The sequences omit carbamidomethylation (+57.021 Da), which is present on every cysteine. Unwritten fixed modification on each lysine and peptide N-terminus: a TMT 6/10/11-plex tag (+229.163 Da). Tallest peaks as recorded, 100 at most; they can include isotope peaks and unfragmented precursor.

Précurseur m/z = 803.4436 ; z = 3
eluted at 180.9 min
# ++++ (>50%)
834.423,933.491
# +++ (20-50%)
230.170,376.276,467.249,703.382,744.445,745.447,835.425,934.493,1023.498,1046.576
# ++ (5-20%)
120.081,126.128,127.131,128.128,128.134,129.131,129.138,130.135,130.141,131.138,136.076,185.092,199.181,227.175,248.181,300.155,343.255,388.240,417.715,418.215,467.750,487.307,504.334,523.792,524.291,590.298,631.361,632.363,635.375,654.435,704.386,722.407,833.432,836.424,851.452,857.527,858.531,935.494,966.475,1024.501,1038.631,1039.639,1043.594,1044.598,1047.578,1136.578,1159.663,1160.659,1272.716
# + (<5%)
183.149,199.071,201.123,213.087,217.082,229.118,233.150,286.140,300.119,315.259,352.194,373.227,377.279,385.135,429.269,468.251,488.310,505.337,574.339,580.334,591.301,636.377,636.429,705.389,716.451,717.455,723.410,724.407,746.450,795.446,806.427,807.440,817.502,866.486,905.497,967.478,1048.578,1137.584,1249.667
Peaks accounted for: y1 +K at 376.276 | y2 +Q at 504.334 | y3 +M at 635.375 | y4 +S at 722.407 | y5 +E at 851.452 | y6 +D at 966.475 | y7 +G at 1023.498 | y8 +L at 1136.578 | y9 +L at 1249.667 | b2 +TG at 388.240 | b4 +SD at 590.298 | b5 +L at 703.382 | b6 +M at 834.423 | b7 +V at 933.491 | b8 +L at 1046.576 | b9 +L at 1159.663 | y2-NH3 at 487.307 | y5-H2O at 833.432 | y5-NH3++ at 417.715 | a6 at 806.427 | a7 at 905.497 | int(ES-H2O) at 199.071 | int(LL-CO) at 199.181 | int(DL-CO) at 201.123 | int(ES) at 217.082 | int(LL) at 227.175 | int(DL) at 229.118 | int(LGD) at 286.140 | tag ion at 230.170 | tag reporter at 126.128 | tag reporter at 127.131 | tag reporter at 128.128 | tag reporter at 128.134 | tag reporter at 129.131 | tag reporter at 129.138 | tag reporter at 130.135 | tag reporter at 130.141 | tag reporter at 131.138 | y1 isotope at 377.279 | y5-NH3++ isotope at 418.215 | y2-NH3 isotope at 488.310 | y2 isotope at 505.337 | b4 isotope at 591.301 | y3 isotope at 636.377 | b5 isotope at 704.386 | b5 2nd isotope at 705.389 | y4 isotope at 723.410 | y4 2nd isotope at 724.407 | b6 isotope at 835.425 | b6 2nd isotope at 836.424 | b7 isotope at 934.493 | b7 2nd isotope at 935.494 | y6 isotope at 967.478 | y7 isotope at 1024.501 | b8 isotope at 1047.578 | b8 2nd isotope at 1048.578 | y8 isotope at 1137.584 | b9 isotope at 1160.659
Suggested sequence: TGSDLMVLLLLGDESMQK
Conf.: almost certain, 99%
Formula: C99[13C]8H184N22[15N]2O33S2
Theoretical neutral mass: 2407.3108 Da
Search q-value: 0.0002
From protein: Rap1 GTPase-GDP dissociation stimulator 1 (RAP1GDS1, P52306)
Protein positions: 291-308
Neutral mass: 2407.309 Da

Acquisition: Species of origin: Homo sapiens. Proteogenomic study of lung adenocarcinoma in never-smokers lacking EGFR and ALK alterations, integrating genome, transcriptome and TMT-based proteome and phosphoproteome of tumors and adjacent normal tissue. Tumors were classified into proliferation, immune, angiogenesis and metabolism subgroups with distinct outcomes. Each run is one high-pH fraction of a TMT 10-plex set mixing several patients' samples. Experimental condition: material: lung tissue; clinical group: never-smoker lung adenocarcinoma without EGFR or ALK alteration; extract: tryptic peptides, high-pH reversed-phase fraction, global proteome; fraction: 13. Digestion enzyme: trypsin. The instrument was Q Exactive, and the fragmentation method was HCD.